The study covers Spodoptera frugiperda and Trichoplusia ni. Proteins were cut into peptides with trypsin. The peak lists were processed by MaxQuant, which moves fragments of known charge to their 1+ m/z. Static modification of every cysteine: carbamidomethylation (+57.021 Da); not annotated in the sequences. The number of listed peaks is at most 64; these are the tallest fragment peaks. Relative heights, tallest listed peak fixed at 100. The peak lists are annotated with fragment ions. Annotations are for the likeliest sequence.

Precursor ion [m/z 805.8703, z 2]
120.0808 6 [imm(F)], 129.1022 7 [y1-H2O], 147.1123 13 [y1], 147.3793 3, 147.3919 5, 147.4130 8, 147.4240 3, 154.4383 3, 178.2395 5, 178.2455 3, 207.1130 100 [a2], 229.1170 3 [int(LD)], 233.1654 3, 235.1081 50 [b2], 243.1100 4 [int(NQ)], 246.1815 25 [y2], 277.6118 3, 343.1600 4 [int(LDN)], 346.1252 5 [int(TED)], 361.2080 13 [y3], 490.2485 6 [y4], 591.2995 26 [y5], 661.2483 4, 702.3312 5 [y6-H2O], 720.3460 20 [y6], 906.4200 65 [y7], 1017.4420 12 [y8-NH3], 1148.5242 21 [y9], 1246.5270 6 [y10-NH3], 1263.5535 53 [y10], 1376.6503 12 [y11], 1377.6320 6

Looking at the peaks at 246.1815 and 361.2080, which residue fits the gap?
The interval measures 115.0265 and matches aspartate (D), residue mass 115.0269.

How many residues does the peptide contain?
Number of residues: 13.

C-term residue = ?
That is lysine (K).

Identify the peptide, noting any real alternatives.
SFLDNQWETEDVK
How sure: very high, 99%

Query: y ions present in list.
y1, y2, y3, y4, y5, y6, y7, y9, y10 and y11.